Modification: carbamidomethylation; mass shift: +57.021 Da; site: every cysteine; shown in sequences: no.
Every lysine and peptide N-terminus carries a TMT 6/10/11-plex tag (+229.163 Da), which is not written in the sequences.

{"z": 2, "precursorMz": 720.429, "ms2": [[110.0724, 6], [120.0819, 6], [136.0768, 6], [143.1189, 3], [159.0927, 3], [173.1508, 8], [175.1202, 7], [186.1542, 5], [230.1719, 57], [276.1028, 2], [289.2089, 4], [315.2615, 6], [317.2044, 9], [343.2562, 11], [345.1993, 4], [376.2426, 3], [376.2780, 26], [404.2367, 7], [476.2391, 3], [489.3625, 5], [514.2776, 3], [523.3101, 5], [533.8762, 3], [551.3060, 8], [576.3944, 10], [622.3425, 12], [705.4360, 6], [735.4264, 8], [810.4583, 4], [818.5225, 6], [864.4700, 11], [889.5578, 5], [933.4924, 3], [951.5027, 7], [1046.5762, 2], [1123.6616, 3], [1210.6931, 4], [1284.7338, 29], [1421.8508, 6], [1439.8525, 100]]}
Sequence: SSFALESIK, 0.99
Formula: C60[13C]8H112N12[15N]2O19
Matched intensity: 73%
Bonds covered: 8 of 8
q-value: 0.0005
Source protein: Lrp/AsnC family transcriptional regulator (H16_A3530, Q0K5Y2)
Taxon: Cupriavidus necator
Residues whose order the peaks leave open: none
Peak assignments:
mz,ion
376.2780,y1
489.3625,y2
576.3944,y3
705.4360,y4
818.5225,y5
889.5578,y6
1123.6616,y8
317.2044,b1
404.2367,b2
551.3060,b3
622.3425,b4
735.4264,b5
864.4700,b6
951.5027,b7
933.4924,b7-18
1046.5762,b8-18
289.2089,a1
376.2426,a2
523.3101,a3
1439.8525,precursor
120.0819,immonium F
230.1719,cleaved tag

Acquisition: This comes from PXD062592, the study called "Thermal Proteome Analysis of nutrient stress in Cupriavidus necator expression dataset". organism=Cupriavidus necator H16. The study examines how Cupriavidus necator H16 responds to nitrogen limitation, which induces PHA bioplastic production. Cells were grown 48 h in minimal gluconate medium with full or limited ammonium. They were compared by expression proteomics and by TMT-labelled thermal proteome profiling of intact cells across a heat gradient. The sample: strain: H16; material: cells. The digestion used trypsin. Spectra were acquired on Q Exactive. Processing: isotope clusters collapsed and converted to charge 1; other peaks left as measured.